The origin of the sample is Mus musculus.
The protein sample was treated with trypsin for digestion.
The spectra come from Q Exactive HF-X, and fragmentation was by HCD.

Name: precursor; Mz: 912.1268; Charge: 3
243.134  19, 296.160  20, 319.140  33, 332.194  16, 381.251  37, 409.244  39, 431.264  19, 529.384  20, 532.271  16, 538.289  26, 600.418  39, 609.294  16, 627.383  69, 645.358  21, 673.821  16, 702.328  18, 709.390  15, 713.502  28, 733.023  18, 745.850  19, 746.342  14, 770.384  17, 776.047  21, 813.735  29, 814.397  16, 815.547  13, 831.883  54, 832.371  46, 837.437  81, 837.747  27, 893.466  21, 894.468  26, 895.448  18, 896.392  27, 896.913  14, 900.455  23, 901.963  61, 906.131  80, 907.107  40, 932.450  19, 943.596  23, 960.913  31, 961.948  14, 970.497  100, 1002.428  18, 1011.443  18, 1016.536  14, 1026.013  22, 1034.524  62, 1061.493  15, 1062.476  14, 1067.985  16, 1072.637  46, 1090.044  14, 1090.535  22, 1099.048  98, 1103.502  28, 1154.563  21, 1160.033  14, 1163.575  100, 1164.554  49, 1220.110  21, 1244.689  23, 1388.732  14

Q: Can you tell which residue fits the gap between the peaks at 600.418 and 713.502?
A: A gap of 113.084 fits leucine or isoleucine (L/I), residue mass 113.084.

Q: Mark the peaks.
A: y4 at 529.384; y5 at 600.418; y6 at 713.502; y8 at 943.596; y9 at 1072.637; y11 at 1244.689; y13 at 1388.732; y15++ at 837.437; y16++ at 901.963; y17++ at 970.497; y18++ at 1034.524; y19++ at 1099.048; y20++ at 1163.575; y21++ at 1220.110; b3 at 296.160; b4 at 409.244; b5 at 538.289; b8 at 932.450; b9 at 1061.493; b10++ at 609.294; b11++ at 673.821; b12++ at 702.328; b13++ at 745.850; b15++ at 831.883; b16++ at 896.392; b17++ at 960.913; b18++ at 1011.443; b19++ at 1067.985; b20++ at 1103.502; b21++ at 1160.033; y16-NH3++ at 893.466; y18-NH3++ at 1026.013; y19-H2O++ at 1090.044; y19-NH3++ at 1090.535; y20-H2O++ at 1154.563; b18-H2O++ at 1002.428; a4 at 381.251; prec-H2O+++ at 906.131; int LE at 243.134

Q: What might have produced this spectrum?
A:
1. (-17.03)-QLALEEQHEREGSGDEETLALLKR - very high, 99%

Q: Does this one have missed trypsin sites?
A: Number missed: 2, directly after R10 and K23.

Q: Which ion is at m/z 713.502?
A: Identity of m/z 713.502: y6 - the last 6 residues (LALLKR), charge 1+.

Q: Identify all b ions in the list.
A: b3, b4, b5, b8, b9, b10, b11, b12, b13, b15, b16, b17, b18, b19, b20 and b21.